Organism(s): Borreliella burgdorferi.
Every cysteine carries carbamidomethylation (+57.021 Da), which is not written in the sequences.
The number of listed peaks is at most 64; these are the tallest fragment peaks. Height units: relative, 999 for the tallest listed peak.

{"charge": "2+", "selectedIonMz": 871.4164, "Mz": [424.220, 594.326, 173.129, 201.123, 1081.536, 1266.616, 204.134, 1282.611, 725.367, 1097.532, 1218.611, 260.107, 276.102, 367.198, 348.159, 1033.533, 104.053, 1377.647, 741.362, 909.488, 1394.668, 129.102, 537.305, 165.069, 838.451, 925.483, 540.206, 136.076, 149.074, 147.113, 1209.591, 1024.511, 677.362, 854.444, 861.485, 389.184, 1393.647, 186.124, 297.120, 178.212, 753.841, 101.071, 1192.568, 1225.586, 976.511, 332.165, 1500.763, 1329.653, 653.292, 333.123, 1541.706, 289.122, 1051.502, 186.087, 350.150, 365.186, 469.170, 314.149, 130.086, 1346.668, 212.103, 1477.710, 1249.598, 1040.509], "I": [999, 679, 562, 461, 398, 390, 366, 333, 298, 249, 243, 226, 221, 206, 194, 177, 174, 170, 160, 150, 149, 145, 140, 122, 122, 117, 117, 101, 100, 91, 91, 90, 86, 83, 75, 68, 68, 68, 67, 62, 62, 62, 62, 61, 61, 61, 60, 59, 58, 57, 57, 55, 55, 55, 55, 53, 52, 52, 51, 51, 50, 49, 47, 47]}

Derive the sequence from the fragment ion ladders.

A precursor at m/z 871.4164 with charge 2+ means a neutral mass of 1740.818 Da.

y ladder (C-terminus first), start = water + proton (19.018):
y1 147.113: +128.095 = K
y2 204.134: +57.021 = G
y3 367.198: +163.064 = Y
y4 424.220: +57.022 = G
y5 537.305: +113.085 = L/I
y6 594.326: +57.021 = G
y7 725.367: +131.041 = M
y8 838.451: +113.084 = L/I
y9 909.488: +71.037 = A
y10 1024.511: +115.023 = D
y11 1081.536: +57.025 = G
y12 1209.591: +128.055 = Q
y13 1266.616: +57.025 = G
y14 1394.668: +128.052 = Q
y15 1541.706: +147.038 = M(+15.99)
Subtracting the last y ion from MH+: 200.12 = tentatively L/I + S, or T + V, order unknown

b ions read from the N-terminal end; the starting point is a proton (1.007):
b2 201.123: +200.116 = tentatively L/I + S, or T + V, order unknown
b3 348.159: +147.036 = M(+15.99)

That gives [gap 200.116]M[Oxidation]QGQGDALMGLGYGK; these steps do not settle the rest. L stands for leucine or isoleucine, which have the same mass.

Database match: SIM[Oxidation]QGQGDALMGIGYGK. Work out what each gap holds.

- SI: calculated 200.116, observed 200.116
Peptide mass: 1740.817 Da (calculated).

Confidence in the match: high
Peak annotations:
y1: 147.11
y2: 204.13
y3: 367.20
y4: 424.22
y5: 537.31
y6: 594.33
y7: 725.37
y8: 838.45
y9: 909.49
y10: 1024.51
y11: 1081.54
y12: 1209.59
y13: 1266.62
y14: 1394.67
y15: 1541.71
b2: 201.12
b3: 348.16
y1-H2O: 129.10
y1-NH3: 130.09
y2-H2O: 186.12
y12-NH3: 1192.57
y13-NH3: 1249.60
y14-NH3: 1377.65
y15-CH4SO: 1477.71
a2: 173.13
internal QG: 186.09
internal M[Oxidation]Q: 276.10
internal QGQ: 314.15
internal M[Oxidation]QG: 333.12
internal IM[Oxidation]Q: 389.18
Imm-Q: 101.07
Imm-M: 104.05
Imm-Y: 136.08